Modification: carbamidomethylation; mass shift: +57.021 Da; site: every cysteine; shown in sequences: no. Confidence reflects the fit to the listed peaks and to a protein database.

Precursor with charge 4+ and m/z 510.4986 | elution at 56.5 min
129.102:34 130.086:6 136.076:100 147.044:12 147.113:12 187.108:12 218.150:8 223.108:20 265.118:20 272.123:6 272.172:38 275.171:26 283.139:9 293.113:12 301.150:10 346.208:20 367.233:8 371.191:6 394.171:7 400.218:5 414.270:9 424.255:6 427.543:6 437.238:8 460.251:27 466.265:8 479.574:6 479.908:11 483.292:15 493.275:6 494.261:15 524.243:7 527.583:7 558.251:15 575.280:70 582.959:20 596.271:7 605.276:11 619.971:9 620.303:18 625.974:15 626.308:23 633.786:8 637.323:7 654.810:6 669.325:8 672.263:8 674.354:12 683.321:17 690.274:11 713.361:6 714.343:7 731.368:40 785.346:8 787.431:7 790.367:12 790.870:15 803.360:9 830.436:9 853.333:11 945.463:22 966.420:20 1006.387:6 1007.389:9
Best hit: YEN[-17.0265]GKYDIKDVGVDNAGAK (confidence 0.70); or none of these (confidence 0.30)
Fragment matches:
* 147.113 = y_1+ +K
* 218.150 = y_2+ +A
* 275.171 = y_3+ +G
* 346.208 = y_4+ +A
* 460.251 = y_5+ +N
* 575.280 = y_6+ +D
* 731.368 = y_8+ +GV
* 830.436 = y_9+ +V
* 945.463 = y_10+ +D
* 582.959 = y_17+++
* 625.974 = y_18+++ +E
* 293.113 = b_2+ +YE
* 853.333 = b_7+
* 966.420 = b_8+ +I
* 605.276 = b_10++ +KD
* 654.810 = b_11++ +V
* 683.321 = b_12++ +G
* 790.367 = b_14++ +VD
* 129.102 = y_1-H2O+
* 130.086 = y_1-NH3+
* 558.251 = y_6-NH3+
* 713.361 = y_8-H2O+
* 714.343 = y_8-NH3+
* 596.271 = b_10-H2O++
* 265.118 = a_2+
* 272.123 = internal-DVG
* 283.139 = internal-N[-17.0265]GK
* 371.191 = internal-DVGV
* 400.218 = internal-KDVG
* 136.076 = immonium Y
* 626.308 = y_18+++ 13C
* 790.870 = b_14++ 13C

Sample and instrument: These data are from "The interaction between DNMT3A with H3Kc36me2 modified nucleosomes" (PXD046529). The sample analysed here came from Homo sapiens. enzyme=trypsin. MS/MS acquired on Orbitrap Fusion Lumos.